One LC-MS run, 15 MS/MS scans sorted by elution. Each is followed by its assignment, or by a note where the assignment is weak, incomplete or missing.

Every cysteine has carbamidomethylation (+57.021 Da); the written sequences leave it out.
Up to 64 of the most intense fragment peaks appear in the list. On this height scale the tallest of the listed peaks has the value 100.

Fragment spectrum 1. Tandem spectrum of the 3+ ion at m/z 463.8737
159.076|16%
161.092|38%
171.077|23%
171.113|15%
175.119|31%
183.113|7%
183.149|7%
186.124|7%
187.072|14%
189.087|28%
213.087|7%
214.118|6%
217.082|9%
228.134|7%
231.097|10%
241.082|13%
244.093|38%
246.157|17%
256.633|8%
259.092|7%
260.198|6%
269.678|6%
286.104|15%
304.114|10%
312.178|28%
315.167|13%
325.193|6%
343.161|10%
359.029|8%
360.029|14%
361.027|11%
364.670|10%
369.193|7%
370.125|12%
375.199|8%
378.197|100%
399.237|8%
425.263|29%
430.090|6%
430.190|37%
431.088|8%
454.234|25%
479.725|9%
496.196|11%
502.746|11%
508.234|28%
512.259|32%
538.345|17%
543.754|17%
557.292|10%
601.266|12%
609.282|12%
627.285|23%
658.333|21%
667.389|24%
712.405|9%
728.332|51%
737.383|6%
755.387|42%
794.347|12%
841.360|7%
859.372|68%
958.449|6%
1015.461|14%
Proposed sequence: no peptide assigned

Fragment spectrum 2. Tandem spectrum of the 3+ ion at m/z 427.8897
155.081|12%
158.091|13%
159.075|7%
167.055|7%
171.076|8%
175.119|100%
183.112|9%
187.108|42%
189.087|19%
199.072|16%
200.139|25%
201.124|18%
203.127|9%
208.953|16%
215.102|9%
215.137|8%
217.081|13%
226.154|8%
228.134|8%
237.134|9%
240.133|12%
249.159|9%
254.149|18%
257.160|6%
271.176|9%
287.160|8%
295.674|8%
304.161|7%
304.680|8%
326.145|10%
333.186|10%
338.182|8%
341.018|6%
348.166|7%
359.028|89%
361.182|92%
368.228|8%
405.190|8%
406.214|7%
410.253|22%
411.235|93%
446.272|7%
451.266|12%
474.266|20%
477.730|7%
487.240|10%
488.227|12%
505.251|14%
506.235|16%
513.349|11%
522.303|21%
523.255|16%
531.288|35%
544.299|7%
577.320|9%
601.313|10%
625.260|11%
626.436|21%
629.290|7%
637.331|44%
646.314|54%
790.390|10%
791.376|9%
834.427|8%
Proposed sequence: none found

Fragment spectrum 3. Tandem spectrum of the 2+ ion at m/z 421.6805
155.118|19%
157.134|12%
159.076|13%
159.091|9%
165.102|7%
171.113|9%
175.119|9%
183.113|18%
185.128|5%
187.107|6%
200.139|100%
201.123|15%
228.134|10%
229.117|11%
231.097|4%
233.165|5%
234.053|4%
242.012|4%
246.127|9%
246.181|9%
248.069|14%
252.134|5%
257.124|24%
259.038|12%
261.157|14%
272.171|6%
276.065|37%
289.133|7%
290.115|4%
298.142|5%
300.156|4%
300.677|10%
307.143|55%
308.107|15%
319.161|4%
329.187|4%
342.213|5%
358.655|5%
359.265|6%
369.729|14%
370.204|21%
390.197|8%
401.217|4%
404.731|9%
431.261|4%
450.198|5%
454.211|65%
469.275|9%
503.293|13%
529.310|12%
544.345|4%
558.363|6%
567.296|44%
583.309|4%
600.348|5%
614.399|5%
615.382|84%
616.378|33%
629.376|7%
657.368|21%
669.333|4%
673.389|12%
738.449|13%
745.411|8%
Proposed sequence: no confident match

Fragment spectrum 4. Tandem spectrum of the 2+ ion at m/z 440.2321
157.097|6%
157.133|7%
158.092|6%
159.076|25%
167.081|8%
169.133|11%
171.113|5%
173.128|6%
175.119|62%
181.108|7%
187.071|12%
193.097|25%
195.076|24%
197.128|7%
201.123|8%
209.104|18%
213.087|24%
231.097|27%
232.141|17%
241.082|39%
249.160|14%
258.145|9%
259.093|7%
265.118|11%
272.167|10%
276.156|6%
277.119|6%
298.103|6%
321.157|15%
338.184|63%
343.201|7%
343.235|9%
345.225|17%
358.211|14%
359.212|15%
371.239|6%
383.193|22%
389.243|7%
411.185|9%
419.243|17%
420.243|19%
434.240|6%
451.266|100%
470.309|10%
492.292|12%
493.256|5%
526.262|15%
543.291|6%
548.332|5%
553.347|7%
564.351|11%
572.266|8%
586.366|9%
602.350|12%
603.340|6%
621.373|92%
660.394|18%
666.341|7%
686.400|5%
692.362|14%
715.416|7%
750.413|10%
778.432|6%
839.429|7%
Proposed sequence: no confident match

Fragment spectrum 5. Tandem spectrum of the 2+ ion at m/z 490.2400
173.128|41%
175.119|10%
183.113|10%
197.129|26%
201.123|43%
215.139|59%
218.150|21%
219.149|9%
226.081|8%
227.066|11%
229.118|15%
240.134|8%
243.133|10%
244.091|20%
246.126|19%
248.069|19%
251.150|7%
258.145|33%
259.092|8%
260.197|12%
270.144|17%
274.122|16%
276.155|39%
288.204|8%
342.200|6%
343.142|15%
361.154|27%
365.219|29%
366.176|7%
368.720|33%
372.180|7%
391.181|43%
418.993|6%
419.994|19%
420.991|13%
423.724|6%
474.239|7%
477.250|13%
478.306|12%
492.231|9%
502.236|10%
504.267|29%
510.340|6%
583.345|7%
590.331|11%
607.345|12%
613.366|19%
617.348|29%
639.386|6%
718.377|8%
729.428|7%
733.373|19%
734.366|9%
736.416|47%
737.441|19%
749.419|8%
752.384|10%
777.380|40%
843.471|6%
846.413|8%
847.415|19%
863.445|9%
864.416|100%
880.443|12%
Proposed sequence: no peptide assigned
Part of the spectrum fits: ISCLIDEK, 2+, precursor 489.25. Ions: b2 201.12, y2 276.16, b3 361.15, y3 391.18, b4 474.24, y4 504.27, y5 617.35, y6 777.38, y7 864.42

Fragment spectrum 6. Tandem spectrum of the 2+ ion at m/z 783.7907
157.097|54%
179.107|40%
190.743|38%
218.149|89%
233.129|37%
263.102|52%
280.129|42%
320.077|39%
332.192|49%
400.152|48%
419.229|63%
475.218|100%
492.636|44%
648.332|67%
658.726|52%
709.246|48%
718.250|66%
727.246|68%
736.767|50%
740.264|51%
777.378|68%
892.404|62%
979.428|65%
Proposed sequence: no peptide assigned

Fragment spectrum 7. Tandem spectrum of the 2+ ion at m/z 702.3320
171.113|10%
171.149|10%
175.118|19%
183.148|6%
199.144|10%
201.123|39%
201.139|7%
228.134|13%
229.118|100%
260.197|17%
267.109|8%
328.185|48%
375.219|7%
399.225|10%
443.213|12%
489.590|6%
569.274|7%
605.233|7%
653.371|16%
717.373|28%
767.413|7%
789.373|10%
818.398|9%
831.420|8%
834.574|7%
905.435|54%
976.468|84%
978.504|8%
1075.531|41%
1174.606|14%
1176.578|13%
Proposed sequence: unassigned

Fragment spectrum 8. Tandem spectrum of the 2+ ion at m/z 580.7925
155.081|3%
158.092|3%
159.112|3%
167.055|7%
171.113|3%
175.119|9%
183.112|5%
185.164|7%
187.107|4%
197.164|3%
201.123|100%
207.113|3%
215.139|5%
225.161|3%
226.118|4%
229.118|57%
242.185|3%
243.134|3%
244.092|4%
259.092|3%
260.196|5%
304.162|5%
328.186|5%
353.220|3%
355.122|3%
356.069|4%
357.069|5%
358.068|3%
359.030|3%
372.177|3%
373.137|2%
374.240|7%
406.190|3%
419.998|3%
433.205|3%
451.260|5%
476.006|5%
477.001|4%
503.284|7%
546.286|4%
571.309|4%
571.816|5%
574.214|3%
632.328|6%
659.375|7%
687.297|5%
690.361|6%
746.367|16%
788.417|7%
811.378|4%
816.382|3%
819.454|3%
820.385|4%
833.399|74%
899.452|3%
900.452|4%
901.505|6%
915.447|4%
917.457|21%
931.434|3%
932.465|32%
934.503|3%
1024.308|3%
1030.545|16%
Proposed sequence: none found

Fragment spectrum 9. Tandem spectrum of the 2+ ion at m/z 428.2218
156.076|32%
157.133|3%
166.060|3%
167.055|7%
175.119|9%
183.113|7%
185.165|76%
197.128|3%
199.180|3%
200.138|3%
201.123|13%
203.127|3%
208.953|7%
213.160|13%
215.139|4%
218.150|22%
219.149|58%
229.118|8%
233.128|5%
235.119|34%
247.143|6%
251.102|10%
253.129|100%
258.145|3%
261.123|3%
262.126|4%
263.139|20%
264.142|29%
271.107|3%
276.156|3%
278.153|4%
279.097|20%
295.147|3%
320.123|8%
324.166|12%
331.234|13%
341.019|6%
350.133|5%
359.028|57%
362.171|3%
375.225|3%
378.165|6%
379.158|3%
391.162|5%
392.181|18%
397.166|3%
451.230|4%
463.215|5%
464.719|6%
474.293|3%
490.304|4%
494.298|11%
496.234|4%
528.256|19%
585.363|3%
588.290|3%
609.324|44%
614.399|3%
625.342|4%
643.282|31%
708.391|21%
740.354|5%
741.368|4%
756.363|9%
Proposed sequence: unassigned

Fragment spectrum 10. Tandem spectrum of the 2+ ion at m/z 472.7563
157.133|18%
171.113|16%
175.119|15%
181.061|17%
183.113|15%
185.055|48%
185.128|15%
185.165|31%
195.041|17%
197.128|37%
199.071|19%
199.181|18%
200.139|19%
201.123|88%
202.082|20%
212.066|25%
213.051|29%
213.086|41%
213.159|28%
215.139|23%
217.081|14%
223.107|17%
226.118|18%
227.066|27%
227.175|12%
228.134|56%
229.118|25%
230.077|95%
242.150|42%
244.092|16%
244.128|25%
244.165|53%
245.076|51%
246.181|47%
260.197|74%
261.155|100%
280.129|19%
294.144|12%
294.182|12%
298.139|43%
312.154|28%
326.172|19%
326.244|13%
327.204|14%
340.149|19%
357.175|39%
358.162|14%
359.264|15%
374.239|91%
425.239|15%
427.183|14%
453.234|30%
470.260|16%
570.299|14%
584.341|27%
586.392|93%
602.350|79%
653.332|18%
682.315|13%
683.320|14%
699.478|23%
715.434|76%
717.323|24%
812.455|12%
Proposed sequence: DNLENLVK (65%)
Peak identities:
| m/z | ion |
|---|---|
| 230.08 | b2 |
| 602.35 | y5 |
| 715.43 | y6 |
| 246.18 | y2 |
| 357.18 | NLE internal |
| 213.05 | b2-NH3 |
| 584.34 | y5-H2O |
| 212.07 | b2-H2O |
| 202.08 | a2 |
| 470.26 | LENL internal |
| 359.26 | y3 |
| 327.20 | NLV internal |
| 812.46 | y7-NH3 |

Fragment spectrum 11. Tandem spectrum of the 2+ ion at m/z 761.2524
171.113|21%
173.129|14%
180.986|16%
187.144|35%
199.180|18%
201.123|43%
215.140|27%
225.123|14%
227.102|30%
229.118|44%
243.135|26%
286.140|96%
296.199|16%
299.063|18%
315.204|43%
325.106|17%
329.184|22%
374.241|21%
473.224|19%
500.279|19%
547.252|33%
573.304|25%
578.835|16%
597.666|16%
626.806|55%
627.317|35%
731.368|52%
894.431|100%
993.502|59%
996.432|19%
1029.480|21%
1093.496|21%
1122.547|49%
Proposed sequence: none found

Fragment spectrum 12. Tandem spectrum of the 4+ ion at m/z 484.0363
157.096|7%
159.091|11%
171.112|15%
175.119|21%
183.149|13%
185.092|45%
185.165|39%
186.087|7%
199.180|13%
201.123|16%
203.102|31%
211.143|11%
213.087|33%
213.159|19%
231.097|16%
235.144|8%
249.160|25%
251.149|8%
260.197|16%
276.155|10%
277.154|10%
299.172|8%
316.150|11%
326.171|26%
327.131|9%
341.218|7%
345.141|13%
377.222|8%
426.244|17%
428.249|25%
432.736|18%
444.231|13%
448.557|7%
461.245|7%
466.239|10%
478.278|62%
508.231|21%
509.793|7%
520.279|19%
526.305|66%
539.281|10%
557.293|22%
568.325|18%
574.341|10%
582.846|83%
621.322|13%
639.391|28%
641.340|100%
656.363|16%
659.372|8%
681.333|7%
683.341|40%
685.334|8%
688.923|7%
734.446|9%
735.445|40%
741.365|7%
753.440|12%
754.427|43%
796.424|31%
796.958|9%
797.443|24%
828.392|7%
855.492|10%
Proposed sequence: none found

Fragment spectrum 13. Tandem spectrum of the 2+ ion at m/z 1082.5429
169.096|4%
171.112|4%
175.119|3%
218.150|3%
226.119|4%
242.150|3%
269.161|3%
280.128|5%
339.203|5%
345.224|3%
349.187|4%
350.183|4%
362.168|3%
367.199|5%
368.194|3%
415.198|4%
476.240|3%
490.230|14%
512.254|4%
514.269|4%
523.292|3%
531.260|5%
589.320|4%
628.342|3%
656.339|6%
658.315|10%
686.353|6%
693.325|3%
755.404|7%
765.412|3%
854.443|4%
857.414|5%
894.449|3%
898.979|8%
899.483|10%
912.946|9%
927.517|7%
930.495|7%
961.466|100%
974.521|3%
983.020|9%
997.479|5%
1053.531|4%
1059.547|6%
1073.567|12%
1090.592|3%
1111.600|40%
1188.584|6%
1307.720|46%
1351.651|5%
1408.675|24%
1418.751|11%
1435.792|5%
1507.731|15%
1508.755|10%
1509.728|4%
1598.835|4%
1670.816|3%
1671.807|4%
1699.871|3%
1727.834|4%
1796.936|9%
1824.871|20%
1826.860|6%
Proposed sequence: unknown
Part of the spectrum fits: QAPAPTYQPVPSPQILEEAK, 2+, precursor 1082.57. Ions: y2 218.15, b4 368.19, y5 589.32, b8 857.41, y8 927.52, b10 1053.53, y10 1111.60, y12 1307.72, y14 1598.84, y16 1796.94

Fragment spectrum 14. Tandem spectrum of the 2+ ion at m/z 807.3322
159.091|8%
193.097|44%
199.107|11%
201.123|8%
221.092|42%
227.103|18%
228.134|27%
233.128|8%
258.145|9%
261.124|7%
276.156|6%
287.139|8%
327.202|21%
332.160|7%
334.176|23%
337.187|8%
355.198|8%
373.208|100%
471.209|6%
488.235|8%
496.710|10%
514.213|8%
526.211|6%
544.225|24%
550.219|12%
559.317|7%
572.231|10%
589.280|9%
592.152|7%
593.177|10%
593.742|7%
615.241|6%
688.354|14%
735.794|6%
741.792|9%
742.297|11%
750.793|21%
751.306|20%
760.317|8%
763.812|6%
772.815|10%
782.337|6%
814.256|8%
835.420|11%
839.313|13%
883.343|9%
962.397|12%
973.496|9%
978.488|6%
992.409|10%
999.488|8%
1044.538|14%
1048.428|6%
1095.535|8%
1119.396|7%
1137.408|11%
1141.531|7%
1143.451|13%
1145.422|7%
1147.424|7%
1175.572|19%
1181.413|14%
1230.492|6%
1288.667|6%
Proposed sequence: no reliable match
Part of the spectrum fits: LNVIMAEADVGQIGGK, 2+, precursor 807.93. Ions: b2 228.13, b3 327.20, y6 559.32, y10 973.50, y11 1044.54, y12 1175.57

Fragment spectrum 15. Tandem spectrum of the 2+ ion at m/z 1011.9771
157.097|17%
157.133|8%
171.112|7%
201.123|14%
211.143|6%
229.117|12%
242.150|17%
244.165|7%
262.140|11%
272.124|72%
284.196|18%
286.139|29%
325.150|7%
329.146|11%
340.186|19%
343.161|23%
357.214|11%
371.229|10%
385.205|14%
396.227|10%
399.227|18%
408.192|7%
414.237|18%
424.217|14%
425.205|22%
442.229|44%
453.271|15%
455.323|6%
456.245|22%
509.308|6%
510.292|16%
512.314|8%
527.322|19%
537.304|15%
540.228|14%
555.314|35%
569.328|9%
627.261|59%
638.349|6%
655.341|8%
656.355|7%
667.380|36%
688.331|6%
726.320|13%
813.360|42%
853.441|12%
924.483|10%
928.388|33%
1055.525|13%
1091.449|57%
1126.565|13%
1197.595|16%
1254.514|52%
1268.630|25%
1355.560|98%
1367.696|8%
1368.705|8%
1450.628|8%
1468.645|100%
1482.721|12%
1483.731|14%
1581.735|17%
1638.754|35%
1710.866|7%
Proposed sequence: unassigned

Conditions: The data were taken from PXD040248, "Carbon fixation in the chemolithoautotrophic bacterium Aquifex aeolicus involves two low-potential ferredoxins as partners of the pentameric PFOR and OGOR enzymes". The material is from Aquifex aeolicus. Experimental condition: strain: VF5; material: cells; medium: SME mineral medium with thiosulfate under H2/CO2; time: late exponential phase; extract: total protein extract (5% SDS), S-Trap digestion. Proteins were subjected to digestion with trypsin. Instrument: Q Exactive, HCD.